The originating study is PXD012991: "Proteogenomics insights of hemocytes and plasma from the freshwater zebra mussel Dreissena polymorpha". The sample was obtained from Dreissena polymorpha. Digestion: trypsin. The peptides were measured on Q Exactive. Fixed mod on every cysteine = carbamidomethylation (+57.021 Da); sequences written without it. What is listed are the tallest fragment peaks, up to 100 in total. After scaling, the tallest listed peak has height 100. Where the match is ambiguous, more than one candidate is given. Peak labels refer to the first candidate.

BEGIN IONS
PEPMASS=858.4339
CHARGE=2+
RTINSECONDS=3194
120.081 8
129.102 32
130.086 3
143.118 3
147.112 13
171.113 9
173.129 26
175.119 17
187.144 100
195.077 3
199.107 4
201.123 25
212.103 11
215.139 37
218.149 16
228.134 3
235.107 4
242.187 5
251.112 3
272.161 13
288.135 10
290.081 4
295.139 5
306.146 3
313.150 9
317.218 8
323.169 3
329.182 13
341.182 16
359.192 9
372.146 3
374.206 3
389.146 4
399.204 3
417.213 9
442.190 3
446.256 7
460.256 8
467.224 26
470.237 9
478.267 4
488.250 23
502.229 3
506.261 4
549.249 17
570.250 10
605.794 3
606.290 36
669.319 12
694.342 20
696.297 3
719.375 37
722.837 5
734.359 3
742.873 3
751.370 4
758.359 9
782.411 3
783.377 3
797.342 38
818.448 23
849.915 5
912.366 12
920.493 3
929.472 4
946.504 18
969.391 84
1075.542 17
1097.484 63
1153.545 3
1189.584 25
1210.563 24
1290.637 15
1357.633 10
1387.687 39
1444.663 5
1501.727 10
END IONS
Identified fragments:
- 147.112: y1
- 218.149: y2
- 317.218: y3
- 446.256: y4
- 606.290: y5
- 719.375: y6
- 818.448: y7
- 946.504: y8
- 1075.542: y9
- 1189.584: y10
- 1290.637: y11
- 1387.687: y12
- 694.342: y12++
- 1501.727: y13
- 751.370: y13++
- 215.139: b2
- 329.182: b3
- 129.102: y1-H2O
- 130.086: y1-NH3
- 201.123: y2-NH3
- 929.472: y8-NH3
- 187.144: a2
- 849.915: p-NH3++
- 143.118: internal VA-CO
- 171.113: internal VA
- 199.107: internal PT
- 212.103: internal NP
- 228.134: internal IN
- 290.081: internal CE
- 295.139: internal NPT-H2O
- 313.150: internal NPT
- 389.146: internal CEV
- 442.190: internal PTNE
- 502.229: internal VICE
- 570.250: internal PTNEQ
- 669.319: internal PTNEQV
Rank 1: TINPTNEQVICEVAK
Match probability: 99%
Theoretical neutral mass: 1714.8560 Da | Precursor mass error: -1.6 ppm | Intensity explained: 54% | Bonds covered: 13 of 14 | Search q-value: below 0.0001
Likely also present: SLASFIKGDTGGDYER/2 at m/z 858.42, with y1 175.119, b3 272.161, b4 359.192, y3 467.224, b5 506.261, y6 696.297, y7 797.342, y8 912.366, y9 969.391, y10 1097.484, y11 1210.563, y12 1357.633, y13 1444.663